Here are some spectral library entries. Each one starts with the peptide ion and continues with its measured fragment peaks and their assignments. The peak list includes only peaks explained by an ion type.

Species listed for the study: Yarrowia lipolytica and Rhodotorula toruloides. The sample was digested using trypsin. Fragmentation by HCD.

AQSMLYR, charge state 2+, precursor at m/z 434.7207
136.075: 13 <imm. Y>;
158.092: 14 <y(1)-NH3>;
172.107: 13 <a(2)>;
175.118: 67 <y(1)>;
183.076: 210 <b(2)-NH3>;
200.102: 187 <b(2)>;
219.079: 17 <int SM>;
269.124: 18 <b(3)-H2O>;
287.135: 34 <b(3)>;
321.155: 41 <y(2)-NH3>;
332.163: 20 <int SML>;
338.182: 81 <y(2)>;
390.197: 96 <y(6)-H2O^2+>;
425.717: 13 <p-H2O^2+>;
426.210: 16 <p-NH3^2+>;
451.266: 110 <y(3)>;
582.307: 144 <y(4)>;
651.329: 34 <y(5)-H2O>;
652.313: 14 <y(5)-NH3>;
669.339: 1000 <y(5)>;
780.371: 158 <y(6)-NH3>;
797.398: 18 <y(6)>
Estimated confidence: very strong, 99%

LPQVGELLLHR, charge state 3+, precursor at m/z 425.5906
110.070: 87 <imm. H>;
156.592: 52 <y(2)^2+>;
175.118: 305 <y(1)>;
183.148: 97 <a(2)>;
187.070: 87 <int GE>;
198.123: 67 <int PQ-CO>;
211.143: 52 <b(2)>;
213.134: 102 <y(3)^2+>;
226.118: 384 <int PQ>;
251.150: 34 <int LH>;
269.676: 120 <y(4)^2+>;
295.152: 34 <y(2)-NH3>;
300.154: 37 <int GEL>;
312.177: 448 <y(2)>;
325.186: 138 <int PQV>;
326.218: 80 <y(5)^2+>;
339.202: 29 <b(3)>;
387.896: 1000 <y(10)^3+>;
399.225: 31 <int VGEL>;
408.236: 30 <y(3)-NH3>;
419.250: 144 <y(7)^2+>;
438.269: 48 <b(4)>;
468.785: 205 <y(8)^2+>;
511.251: 216 <int PQVGE>;
523.809: 277 <y(9)-H2O^2+>;
524.302: 228 <y(9)-NH3^2+>;
532.814: 96 <y(9)^2+>;
538.346: 451 <y(4)>;
572.823: 29 <y(10)-NH3^2+>;
581.340: 447 <y(10)^2+>;
596.340: 105 <a(6)>;
606.327: 33 <b(6)-H2O>;
624.334: 473 <b(6)>;
651.430: 186 <y(5)>;
709.423: 80 <a(7)>;
737.419: 207 <b(7)>;
780.472: 50 <y(6)>;
837.493: 430 <y(7)>;
850.505: 50 <b(8)>;
936.563: 311 <y(8)>;
1064.618: 58 <y(9)>
Estimated confidence: very strong, 99%

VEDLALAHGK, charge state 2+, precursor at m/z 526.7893
110.071: 21 <imm. H>;
129.102: 19 <y(1)-H2O>;
147.113: 14 <y(1)>;
201.123: 465 <a(2)>;
204.134: 81 <y(2)>;
209.103: 10 <int AH>;
229.118: 434 <b(2)>;
245.077: 32 <int ED>;
300.155: 27 <int DLA>;
323.184: 17 <y(3)-H2O>;
340.152: 11 <int EDL-H2O>;
341.193: 171 <y(3)>;
344.145: 325 <b(3)>;
355.221: 19 <y(7)^2+>;
358.161: 19 <int EDL>;
393.225: 19 <int ALAH>;
412.230: 148 <y(4)>;
429.234: 50 <a(4)>;
457.227: 35 <b(4)>;
468.251: 100 <y(9)-H2O^2+>;
477.257: 117 <y(9)^2+>;
517.784: 37 <p-H2O^2+>;
596.351: 421 <y(6)>;
641.347: 23 <b(6)>;
709.435: 199 <y(7)>;
824.461: 1000 <y(8)>;
849.441: 32 <b(8)>;
935.492: 50 <y(9)-H2O>;
953.503: 293 <y(9)>
Estimated confidence: very strong, 99%

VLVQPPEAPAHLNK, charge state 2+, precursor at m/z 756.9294
110.070: 16 <imm. H>;
129.101: 12 <y(1)-H2O>;
185.164: 142 <a(2)>;
209.092: 15 <int PE-H2O>;
213.158: 315 <b(2)>;
227.102: 23 <int PE>;
228.133: 137 <int VQ>;
261.154: 24 <y(2)>;
298.139: 16 <int PEA>;
312.227: 133 <b(3)>;
341.217: 53 <int LVQ>;
374.237: 23 <y(3)>;
412.291: 16 <a(4)>;
440.285: 78 <b(4)>;
488.763: 39 <y(9)^2+>;
511.296: 13 <y(4)>;
528.285: 27 <y(10)-H2O^2+>;
528.776: 15 <y(10)-NH3^2+>;
537.290: 476 <y(10)^2+>;
592.314: 101 <y(11)-H2O^2+>;
592.806: 122 <y(11)-NH3^2+>;
679.387: 94 <y(6)>;
750.422: 39 <y(7)>;
879.458: 29 <y(8)>;
976.518: 138 <y(9)>;
1055.560: 31 <y(10)-H2O>;
1056.540: 27 <y(10)-NH3>;
1073.571: 1000 <y(10)>;
1184.602: 83 <y(11)-NH3>;
1201.622: 28 <y(11)>;
1300.696: 28 <y(12)>
Estimated confidence: very strong, 99%

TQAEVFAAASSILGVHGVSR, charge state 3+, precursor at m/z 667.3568
120.080: 58 <imm. F>;
173.091: 93 <int AE-CO>;
201.086: 50 <int AE>;
201.122: 49 <int SI>;
212.102: 74 <b(2)-H2O>;
230.112: 662 <b(2)>;
262.150: 51 <y(2)>;
290.149: 63 <int FAA>;
301.150: 162 <b(3)>;
412.742: 52 <y(8)^2+>;
418.239: 122 <y(4)>;
430.193: 172 <b(4)>;
529.263: 62 <b(5)>;
555.300: 199 <y(5)>;
556.314: 113 <y(11)^2+>;
591.834: 140 <y(12)^2+>;
627.351: 264 <y(13)^2+>;
662.871: 345 <y(14)^2+>;
711.390: 447 <y(7)>;
736.404: 710 <y(15)^2+>;
785.939: 258 <y(16)^2+>;
824.474: 358 <y(8)>;
850.457: 253 <y(17)^2+>;
885.978: 1000 <y(18)^2+>;
937.556: 103 <y(9)>;
1024.587: 162 <y(10)>;
1111.620: 344 <y(11)>;
1182.664: 169 <y(12)>;
1253.696: 138 <y(13)>;
1324.726: 64 <y(14)>
Estimated confidence: very strong, 99%